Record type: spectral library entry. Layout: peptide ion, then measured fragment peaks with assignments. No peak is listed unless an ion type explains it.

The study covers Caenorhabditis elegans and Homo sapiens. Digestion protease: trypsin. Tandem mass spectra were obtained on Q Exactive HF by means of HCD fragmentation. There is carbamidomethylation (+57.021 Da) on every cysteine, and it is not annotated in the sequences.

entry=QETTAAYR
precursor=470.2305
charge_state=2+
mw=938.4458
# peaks
74.061 <49%> [imm. T]
84.045 <68%> [imm. E-H2O]
101.072 <43%> [a1]
102.055 <34%> [imm. E]
112.087 <17%> [imm. R-NH3]
136.075 <21%> [imm. Y]
158.093 <24%> [y1-NH3]
175.120 <100%> [y1]
230.114 <33%> [a2]
240.098 <63%> [b2-H2O]
241.080 <30%> [b2-NH3]
258.109 <16%> [b2]
321.156 <16%> [y2-NH3]
338.183 <28%> [y2]
392.190 <11%> [y3-NH3]
409.220 <74%> [y3]
461.226 <95%> [parent-H2O++]
480.256 <97%> [y4]
581.305 <51%> [y5]
682.352 <82%> [y6]
811.392 <13%> [y7]
//
Conf.: 99%

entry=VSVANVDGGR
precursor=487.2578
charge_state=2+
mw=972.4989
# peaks
72.081 <100%> [imm. V]
87.056 <8%> [imm. N]
88.040 <7%> [imm. D]
159.113 <29%> [a2]
169.097 <13%> [b2-H2O]
175.119 <23%> [y1]
187.108 <33%> [b2]
258.144 <10%> [int SVA]
268.166 <17%> [b3-H2O]
289.162 <37%> [y3]
404.189 <18%> [y4]
454.230 <22%> [b5-NH3]
503.258 <10%> [y5]
617.303 <21%> [y6]
688.339 <43%> [y7]
787.409 <16%> [y8]
874.437 <17%> [y9]
//
Conf.: 99%

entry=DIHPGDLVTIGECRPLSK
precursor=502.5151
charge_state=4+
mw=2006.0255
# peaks
143.118 <9%> [int IG-CO]
147.113 <24%> [y1]
159.076 <5%> [int GE-CO]
171.113 <4%> [int IG]
187.071 <4%> [int GE]
187.144 <100%> [int TI-CO]
197.128 <10%> [int TI-H2O]
201.123 <21%> [a2]
215.139 <16%> [int TI]
216.135 <4%> [y2-H2O]
234.145 <15%> [y2]
235.120 <4%> [int HP]
251.151 <6%> [int IH]
270.109 <15%> [int PGD]
348.166 <15%> [b3-H2O]
366.177 <49%> [b3]
380.710 <8%> [y6++]
407.167 <8%> [int HPGD]
444.280 <6%> [y4]
473.743 <50%> [y8++]
520.251 <9%> [b5]
530.286 <27%> [y9++]
580.809 <28%> [y10++]
635.278 <47%> [b6]
720.365 <10%> [a7]
748.364 <44%> [b7]
760.414 <18%> [y6]
847.428 <6%> [b8]
928.465 <5%> [y8-H2O]
929.447 <6%> [y8-NH3]
930.468 <4%> [b9-H2O]
946.479 <68%> [y8]
//
Conf.: 99%

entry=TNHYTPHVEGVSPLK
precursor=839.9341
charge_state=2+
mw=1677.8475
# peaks
129.103 <35%> [y1-H2O]
130.087 <21%> [y1-NH3]
136.076 <17%> [imm. Y]
147.113 <38%> [y1]
235.119 <9%> [int PH]
260.197 <8%> [y2]
273.134 <16%> [int HY-CO]
301.128 <27%> [int HY]
334.185 <11%> [int PHV]
335.145 <19%> [b3-H2O]
336.131 <24%> [b3-NH3]
353.157 <100%> [b3]
357.249 <47%> [y3]
444.286 <31%> [y4]
488.229 <18%> [a4]
499.193 <13%> [b4-NH3]
516.221 <27%> [b4]
568.762 <9%> [b10++]
599.259 <17%> [b5-H2O]
600.248 <11%> [b5-NH3]
600.373 <18%> [y6]
617.268 <26%> [b5]
619.319 <9%> [int PHVEGV]
652.804 <12%> [b12-H2O++]
723.388 <14%> [y13-H2O++]
729.412 <17%> [y7]
732.391 <25%> [y13++]
828.483 <10%> [y8]
830.918 <18%> [parent-H2O++]
965.542 <13%> [y9]
1062.600 <87%> [y10]
1163.652 <42%> [y11]
1235.601 <9%> [b11]
1326.705 <36%> [y12]
//
Conf.: 99%